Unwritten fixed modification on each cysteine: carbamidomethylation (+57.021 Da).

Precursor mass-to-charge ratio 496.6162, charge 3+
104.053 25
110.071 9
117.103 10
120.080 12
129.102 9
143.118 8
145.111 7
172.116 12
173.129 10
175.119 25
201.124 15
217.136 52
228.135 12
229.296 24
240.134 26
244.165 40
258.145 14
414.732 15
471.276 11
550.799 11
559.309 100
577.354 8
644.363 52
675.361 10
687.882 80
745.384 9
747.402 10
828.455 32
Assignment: ISGLPTNIDFVRR
Conf.: 99%
Theoretical neutral mass: 1486.8256 Da
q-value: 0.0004
Species: Caenorhabditis elegans
Identified fragments:
104.053 25 none
110.071 9 none
117.103 10 none
120.080 12 imm. F
129.102 9 none
143.118 8 none
145.111 7 none
172.116 12 none
173.129 10 a2+
175.119 25 y1+
201.124 15 b2+
217.136 52 none
228.135 12 internal NI
229.296 24 none
240.134 26 b3-H2O+
244.165 40 none
258.145 14 b3+
414.732 15 none
471.276 11 none
550.799 11 y9-NH3++
559.309 100 y9++
577.354 8 y4+
644.363 52 y11++
675.361 10 y5-NH3+
687.882 80 y12++
745.384 9 none
747.402 10 none
828.455 32 none

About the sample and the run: The sample is from Caenorhabditis elegans. Sample conditions: material: whole animals, neuronal proteins labelled by TurboID; genotype: pkc-1(nj3) loss of function; pan-neuronal TurboID; time: young adult; extract: streptavidin-enriched proteins, total peptides. Protein digestion was performed with trypsin. Fragmentation was carried out by HCD, with Q Exactive HF as the instrument.